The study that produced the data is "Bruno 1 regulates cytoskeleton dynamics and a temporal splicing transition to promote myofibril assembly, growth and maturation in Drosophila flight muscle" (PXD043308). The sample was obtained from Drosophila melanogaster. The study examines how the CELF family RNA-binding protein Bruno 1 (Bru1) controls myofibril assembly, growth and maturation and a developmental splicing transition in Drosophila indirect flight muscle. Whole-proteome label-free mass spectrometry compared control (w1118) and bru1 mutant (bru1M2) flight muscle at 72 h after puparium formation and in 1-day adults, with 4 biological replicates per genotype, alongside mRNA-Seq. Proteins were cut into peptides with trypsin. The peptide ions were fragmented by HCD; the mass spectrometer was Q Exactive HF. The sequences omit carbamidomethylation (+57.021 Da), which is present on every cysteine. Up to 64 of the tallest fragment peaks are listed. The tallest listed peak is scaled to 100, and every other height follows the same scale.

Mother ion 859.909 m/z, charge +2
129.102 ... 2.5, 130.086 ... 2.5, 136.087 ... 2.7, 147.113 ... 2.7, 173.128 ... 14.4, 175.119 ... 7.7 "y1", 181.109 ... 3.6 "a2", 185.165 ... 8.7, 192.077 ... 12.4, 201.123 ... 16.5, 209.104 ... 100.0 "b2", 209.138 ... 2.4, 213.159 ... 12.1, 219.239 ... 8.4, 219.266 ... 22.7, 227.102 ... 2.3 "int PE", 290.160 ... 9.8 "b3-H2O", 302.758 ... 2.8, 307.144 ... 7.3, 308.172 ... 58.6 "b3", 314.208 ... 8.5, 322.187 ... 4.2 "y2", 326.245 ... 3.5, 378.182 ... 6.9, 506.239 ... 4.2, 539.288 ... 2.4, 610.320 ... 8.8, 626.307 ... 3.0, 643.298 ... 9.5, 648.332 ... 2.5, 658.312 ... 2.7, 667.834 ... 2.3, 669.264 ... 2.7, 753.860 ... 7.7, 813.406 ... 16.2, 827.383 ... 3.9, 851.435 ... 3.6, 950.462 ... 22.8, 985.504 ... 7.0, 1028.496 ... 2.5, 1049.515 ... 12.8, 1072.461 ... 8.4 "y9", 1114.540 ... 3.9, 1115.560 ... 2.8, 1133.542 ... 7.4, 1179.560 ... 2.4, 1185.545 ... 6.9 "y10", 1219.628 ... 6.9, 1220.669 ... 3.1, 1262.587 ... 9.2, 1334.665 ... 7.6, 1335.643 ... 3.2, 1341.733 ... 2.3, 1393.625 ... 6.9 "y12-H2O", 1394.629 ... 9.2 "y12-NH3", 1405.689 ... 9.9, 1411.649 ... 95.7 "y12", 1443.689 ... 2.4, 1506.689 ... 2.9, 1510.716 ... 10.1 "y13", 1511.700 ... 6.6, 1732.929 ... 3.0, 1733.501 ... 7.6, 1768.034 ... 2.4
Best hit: AHVPELTNGGEYEFR, 0.90
Modifications: none
Elemental formula: C76H111N21O25
Intensity explained: 49%
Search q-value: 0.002
Organism: Drosophila melanogaster
Residues whose order the peaks leave open: A1-H2, P4-E5, T7-E13